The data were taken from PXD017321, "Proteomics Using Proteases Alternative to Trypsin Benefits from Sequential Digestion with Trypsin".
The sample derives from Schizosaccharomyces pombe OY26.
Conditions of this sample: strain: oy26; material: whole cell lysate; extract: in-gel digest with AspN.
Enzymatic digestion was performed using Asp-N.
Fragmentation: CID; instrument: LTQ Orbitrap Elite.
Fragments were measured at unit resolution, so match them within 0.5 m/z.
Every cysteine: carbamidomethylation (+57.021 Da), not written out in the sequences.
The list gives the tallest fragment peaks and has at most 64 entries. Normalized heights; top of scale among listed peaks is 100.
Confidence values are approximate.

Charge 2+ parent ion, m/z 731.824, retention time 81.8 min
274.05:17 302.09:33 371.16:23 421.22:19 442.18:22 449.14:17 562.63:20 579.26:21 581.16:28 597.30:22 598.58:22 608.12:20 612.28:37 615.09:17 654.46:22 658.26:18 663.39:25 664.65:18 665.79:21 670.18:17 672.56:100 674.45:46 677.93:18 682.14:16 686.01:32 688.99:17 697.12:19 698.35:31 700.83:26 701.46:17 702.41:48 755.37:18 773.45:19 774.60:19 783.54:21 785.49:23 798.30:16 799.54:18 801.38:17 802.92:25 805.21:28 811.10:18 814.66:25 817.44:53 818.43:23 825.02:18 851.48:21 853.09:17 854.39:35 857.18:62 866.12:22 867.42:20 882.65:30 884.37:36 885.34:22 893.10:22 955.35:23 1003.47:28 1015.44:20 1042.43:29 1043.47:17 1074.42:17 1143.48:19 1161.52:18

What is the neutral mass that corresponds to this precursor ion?
The expression (m/z − 1.00728) × 2 evaluates to 1461.633 Da.

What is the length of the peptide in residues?
12 residues in total.

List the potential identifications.
DWSAWTHMKAET - 99%

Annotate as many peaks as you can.
a2 at 274.05 | b2 at 302.09 | b3-H2O at 371.16 | b4-H2O at 442.18 | y5 at 579.26 | b11++ at 672.56 | y11++ at 674.45 | y7 at 817.44 | y7 isotope at 818.43 | b7 at 884.37 | b7 isotope at 885.34 | y8 at 1003.47 | b8 at 1015.44 | y9 at 1074.42 | b9 at 1143.48 | y10 at 1161.52

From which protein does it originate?
Enolase 1-1 (eno101, P40370), residues 302 to 313.

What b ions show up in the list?
b2, b7, b8, b9 and b11.

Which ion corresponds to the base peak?
At m/z 672.56: b11++, corresponding to the first 11 residues (DWSAWTHMKAE), charge 2+.